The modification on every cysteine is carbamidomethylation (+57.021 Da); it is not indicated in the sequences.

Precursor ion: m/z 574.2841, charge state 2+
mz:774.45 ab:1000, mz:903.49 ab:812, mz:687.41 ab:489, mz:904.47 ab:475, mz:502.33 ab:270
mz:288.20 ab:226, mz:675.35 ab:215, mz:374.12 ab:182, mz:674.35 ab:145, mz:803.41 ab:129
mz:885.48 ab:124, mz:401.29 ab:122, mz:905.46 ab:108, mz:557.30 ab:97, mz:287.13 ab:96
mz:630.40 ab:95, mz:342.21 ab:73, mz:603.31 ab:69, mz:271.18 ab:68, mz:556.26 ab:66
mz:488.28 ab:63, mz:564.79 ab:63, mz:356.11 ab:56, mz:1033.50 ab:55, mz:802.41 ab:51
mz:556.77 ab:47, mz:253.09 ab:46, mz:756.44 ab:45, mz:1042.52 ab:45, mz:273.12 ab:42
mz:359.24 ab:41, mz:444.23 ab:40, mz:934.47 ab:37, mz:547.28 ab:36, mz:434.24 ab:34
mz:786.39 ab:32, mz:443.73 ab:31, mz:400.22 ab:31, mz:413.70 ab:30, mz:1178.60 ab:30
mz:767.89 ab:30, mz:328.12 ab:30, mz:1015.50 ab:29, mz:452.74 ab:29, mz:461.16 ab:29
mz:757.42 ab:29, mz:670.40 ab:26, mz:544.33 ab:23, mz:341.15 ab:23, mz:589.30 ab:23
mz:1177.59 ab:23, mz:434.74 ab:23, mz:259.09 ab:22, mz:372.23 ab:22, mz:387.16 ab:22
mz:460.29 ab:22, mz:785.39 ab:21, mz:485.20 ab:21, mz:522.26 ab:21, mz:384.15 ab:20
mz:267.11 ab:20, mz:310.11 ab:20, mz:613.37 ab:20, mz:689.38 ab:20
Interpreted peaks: 288.20: y2 +IR, 401.29: y3 +I, 502.33: y4 +T, 630.40: y5 +Q, 687.41: y6 +G, 774.45: y7 +S, 903.49: y8 +E, 374.12: b3 +DEE, 461.16: b4 +S, 271.18: y2-NH3, 613.37: y5-NH3, 756.44: y7-H2O, 757.42: y7-NH3, 885.48: y8-H2O, 1015.50: y9-NH3, 356.11: b3-H2O, 259.09: internal-EE, 273.12: internal-SGQ, 287.13: internal-GQT, 400.22: internal-GQTI
Suggested sequence: DEESGQTIIR
Posterior probability: 99%
Intensity explained: 60%; Taxon: Myxococcus xanthus; Order taken from the database: D1-E2, I9-R10

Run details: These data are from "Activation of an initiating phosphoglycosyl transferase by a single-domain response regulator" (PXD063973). organism=Myxococcus xanthus DK 1622. Experimental condition: strain: DK1622 background; material: cells. Cleavage enzyme: trypsin. MS instrument: Orbitrap Exploris 480 | fragmentation: HCD.